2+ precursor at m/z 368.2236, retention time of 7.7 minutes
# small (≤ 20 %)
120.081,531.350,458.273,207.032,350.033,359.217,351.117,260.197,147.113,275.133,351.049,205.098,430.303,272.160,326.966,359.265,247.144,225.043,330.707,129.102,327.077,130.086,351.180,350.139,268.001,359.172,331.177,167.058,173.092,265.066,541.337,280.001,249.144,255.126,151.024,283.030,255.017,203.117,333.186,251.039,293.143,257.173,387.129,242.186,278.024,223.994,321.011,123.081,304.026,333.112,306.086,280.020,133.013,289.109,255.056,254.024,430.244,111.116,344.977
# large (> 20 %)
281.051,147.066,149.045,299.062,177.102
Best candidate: GFTAVLK (confidence 95%)
Chemical formula: C35H58N8O9
Monoisotopic mass: 734.4327 Da
Precursor error: -0.0 ppm
Matched intensity: 21%
Cleavages seen: 5 of 6
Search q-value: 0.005
Precursor neutral mass: 734.433 Da
Order taken from the database: G1-F2
Identified fragments: 120.08 Imm-F, 129.10 y1-H2O, 130.09 y1-NH3, 147.11 y1, 177.10 a2, 205.10 b2, 242.19 y2-H2O, 257.17 y5-H2O++, 260.20 y2, 330.71 y6-H2O++, 359.17 b4-H2O, 359.22 precursor-H2O++, 359.27 y3, 430.30 y4, 531.35 y5

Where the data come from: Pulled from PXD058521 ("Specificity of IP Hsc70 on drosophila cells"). The biological material was derived from Drosophila melanogaster. Conditions of this sample: material: cells. Proteins were cut into peptides with trypsin. Tandem mass spectra were obtained on Q Exactive HF by means of HCD fragmentation.